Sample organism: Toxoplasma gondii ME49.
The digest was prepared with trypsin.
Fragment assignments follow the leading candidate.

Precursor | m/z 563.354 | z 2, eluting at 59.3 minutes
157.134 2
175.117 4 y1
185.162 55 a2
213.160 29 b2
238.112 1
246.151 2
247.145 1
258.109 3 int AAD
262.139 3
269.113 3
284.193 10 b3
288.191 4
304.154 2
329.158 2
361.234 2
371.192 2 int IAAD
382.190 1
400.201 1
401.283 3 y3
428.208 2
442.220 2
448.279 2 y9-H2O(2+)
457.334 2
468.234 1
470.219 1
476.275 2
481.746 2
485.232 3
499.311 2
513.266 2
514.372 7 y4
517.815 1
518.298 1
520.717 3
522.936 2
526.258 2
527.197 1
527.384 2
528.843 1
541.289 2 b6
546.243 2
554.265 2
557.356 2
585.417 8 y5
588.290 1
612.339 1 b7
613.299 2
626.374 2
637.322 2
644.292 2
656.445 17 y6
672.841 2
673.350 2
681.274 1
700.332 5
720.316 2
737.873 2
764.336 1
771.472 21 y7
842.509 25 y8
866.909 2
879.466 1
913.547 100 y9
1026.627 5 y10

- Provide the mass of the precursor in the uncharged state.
  1124.693 Da, found by subtracting 1.00728 from the m/z and multiplying the difference by 2.

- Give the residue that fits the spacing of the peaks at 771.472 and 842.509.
  Observed 71.037, residue mass 71.037, matched to alanine (A).

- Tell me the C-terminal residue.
  Arginine, R.

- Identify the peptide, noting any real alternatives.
  - VIAADAALLLR - 99%

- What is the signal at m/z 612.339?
  m/z 612.339 is labelled b7, which refers to the first 7 residues (VIAADAA), charge 1+.

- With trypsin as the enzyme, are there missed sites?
  Zero missed sites.

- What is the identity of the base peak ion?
  The peak at m/z 913.547 comes from y9, that is, the last 9 residues (AADAALLLR), charge 1+.